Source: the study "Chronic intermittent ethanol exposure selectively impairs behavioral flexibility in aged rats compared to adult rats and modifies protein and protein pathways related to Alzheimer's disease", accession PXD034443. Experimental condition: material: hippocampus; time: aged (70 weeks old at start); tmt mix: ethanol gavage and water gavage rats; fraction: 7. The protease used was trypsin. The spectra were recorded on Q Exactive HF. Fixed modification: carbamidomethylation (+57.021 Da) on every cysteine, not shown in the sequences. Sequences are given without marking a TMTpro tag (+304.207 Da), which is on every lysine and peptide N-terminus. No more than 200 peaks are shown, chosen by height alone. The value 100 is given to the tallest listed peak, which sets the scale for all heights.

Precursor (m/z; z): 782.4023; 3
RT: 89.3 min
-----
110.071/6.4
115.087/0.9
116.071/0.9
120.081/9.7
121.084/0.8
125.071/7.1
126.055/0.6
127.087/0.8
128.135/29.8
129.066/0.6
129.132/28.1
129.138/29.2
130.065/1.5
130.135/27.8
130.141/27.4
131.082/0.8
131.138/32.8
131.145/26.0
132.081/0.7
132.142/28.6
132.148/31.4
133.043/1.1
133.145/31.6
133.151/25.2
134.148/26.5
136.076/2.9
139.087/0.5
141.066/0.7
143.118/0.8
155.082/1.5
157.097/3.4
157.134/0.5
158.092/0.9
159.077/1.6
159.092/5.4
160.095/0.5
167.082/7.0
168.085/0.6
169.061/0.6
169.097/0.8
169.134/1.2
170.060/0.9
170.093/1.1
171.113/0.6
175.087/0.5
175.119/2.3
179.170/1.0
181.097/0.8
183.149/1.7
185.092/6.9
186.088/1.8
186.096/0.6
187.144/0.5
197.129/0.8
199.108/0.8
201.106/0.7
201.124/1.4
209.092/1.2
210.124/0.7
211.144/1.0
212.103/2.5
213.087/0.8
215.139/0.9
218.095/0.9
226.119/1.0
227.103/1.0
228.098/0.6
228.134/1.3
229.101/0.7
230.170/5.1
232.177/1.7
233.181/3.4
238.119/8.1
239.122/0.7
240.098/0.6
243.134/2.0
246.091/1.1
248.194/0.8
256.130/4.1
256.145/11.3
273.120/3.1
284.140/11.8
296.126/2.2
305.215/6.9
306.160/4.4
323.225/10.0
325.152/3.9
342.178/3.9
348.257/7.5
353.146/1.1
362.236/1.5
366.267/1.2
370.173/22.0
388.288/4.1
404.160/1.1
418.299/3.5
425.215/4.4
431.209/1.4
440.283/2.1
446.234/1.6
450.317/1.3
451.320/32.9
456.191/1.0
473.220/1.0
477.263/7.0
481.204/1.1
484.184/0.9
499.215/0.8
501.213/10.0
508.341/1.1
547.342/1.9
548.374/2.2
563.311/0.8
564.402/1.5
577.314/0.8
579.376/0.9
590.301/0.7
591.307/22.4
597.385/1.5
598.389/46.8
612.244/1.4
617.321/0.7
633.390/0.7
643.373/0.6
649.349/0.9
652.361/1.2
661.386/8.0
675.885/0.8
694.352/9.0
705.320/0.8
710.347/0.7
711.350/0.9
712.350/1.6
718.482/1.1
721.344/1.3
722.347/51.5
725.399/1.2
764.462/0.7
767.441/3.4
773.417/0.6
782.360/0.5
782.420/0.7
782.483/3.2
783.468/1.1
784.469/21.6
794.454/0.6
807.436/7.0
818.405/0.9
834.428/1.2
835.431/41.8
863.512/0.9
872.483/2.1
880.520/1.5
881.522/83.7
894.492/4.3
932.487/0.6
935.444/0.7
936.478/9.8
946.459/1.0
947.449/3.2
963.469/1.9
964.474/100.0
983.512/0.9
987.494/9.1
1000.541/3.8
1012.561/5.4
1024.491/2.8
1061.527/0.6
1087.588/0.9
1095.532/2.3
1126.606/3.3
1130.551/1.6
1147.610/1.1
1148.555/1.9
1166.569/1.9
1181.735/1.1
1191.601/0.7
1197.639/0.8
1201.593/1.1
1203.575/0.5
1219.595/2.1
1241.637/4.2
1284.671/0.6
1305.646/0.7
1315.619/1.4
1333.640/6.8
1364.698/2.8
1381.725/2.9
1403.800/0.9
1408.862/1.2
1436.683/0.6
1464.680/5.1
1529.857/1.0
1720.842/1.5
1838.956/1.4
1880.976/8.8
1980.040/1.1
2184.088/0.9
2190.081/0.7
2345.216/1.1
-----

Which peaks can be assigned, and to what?
* 451.320 = y1 +K
* 598.389 = y2 +F
* 784.469 = y3 +W
* 881.522 = y4 +P
* 1012.561 = y5 +M
* 1126.606 = y6 +N
* 1197.639 = y7 +A
* 1284.671 = y8 +S
* 1381.725 = y9 +P
* 362.236 = b1 +G
* 477.263 = b2 +D
* 591.307 = b3 +N
* 722.347 = b4 +M
* 835.431 = b5 +L
* 964.474 = b6 +E
* 1061.527 = b7 +P
* 1148.555 = b8 +S
* 1219.595 = b9 +A
* 1333.640 = b10 +N
* 1464.680 = b11 +M
* 767.441 = y3-17
* 863.512 = y4-18
* 1364.698 = y9-17
* 705.320 = b4-17
* 818.405 = b5-17
* 946.459 = b6-18
* 947.449 = b6-17
* 1130.551 = b8-18
* 1201.593 = b9-18
* 1315.619 = b10-18
* 563.311 = a3
* 694.352 = a4
* 807.436 = a5
* 936.478 = a6
* 1191.601 = a9
* 1305.646 = a10
* 1436.683 = a11
* 131.082 = int. SA-28
* 141.066 = int. SA-18
* 157.097 = int. PS-28
* 158.092 = int. AN-28
* 159.077 = int. SA
* 167.082 = int. PS-18
* 185.092 = int. PS
* 186.088 = int. AN
* 199.108 = int. EP-28
* 201.106 = int. MP-28
* 209.092 = int. EP-18
* 215.139 = int. LE-28
* 218.095 = int. NM-28
* 227.103 = int. EP
* 229.101 = int. MP
* 238.119 = int. PSA-18
* 243.134 = int. LE
* 246.091 = int. NM
* 256.130 = int. PSA
* 256.145 = int. PW-28
* 273.120 = int. SAN
* 284.140 = int. PW
* 370.173 = int. PSAN
* 404.160 = int. SANM
* 431.209 = int. PWF
* 501.213 = int. PSANM
* 120.081 = immonium F
* 159.092 = immonium W
* 305.215 = tag ion
* 128.135 = tag reporter
* 129.132 = tag reporter
* 129.138 = tag reporter
* 130.135 = tag reporter
* 130.141 = tag reporter
* 131.138 = tag reporter
* 131.145 = tag reporter
* 132.142 = tag reporter
* 132.148 = tag reporter
* 133.145 = tag reporter
* 133.151 = tag reporter
* 134.148 = tag reporter
* 121.084 = immonium F+i
* 160.095 = immonium W+i
* 168.085 = int. PS-18+i
* 186.096 = int. PS+i
* 239.122 = int. PSA-18+i

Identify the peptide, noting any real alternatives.
GDNMLEPSANMPWFK
Estimated probability: 99%

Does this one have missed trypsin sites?
Count: 0.